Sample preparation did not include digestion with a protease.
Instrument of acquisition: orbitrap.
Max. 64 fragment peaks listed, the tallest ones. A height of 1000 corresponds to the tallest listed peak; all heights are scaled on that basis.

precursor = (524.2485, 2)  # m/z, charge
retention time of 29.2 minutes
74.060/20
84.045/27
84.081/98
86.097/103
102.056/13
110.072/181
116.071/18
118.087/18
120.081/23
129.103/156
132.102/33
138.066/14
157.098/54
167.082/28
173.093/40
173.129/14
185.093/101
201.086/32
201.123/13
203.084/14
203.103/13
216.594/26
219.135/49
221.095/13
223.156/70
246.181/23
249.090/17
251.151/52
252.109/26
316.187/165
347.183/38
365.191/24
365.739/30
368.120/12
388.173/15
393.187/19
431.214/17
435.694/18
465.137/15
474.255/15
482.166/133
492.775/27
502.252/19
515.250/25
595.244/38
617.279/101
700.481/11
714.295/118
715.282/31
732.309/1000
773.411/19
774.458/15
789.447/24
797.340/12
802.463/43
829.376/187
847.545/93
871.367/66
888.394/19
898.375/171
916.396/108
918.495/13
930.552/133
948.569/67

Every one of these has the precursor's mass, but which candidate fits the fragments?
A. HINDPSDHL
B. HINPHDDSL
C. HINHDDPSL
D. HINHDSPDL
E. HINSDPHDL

C - HINHDDPSL. The b and y ions that match come to 5 for A, 6 for B, 11 for C, 8 for D and 5 for E.

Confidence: secure, 99%
Annotated peaks: y1 = 132.102, y2 = 219.135, y3 = 316.187, y4 = 431.214, y7 = 797.340, b2 = 251.151, b3 = 365.191, b4 = 502.252, b5 = 617.279, b6 = 732.309, b8 = 916.396, y2-H2O = 201.123, b3-H2O = 347.183, b6-H2O = 714.295, b6-NH3 = 715.282, b8-H2O = 898.375, a2 = 223.156, a4 = 474.255, a8 = 888.394, int(PS-CO) = 157.098, int(PS-H2O) = 167.082, int(PS) = 185.093, int(NH) = 252.109, int(HDD) = 368.120, int(NHDD) = 482.166, L/I immonium = 86.097, H immonium = 110.072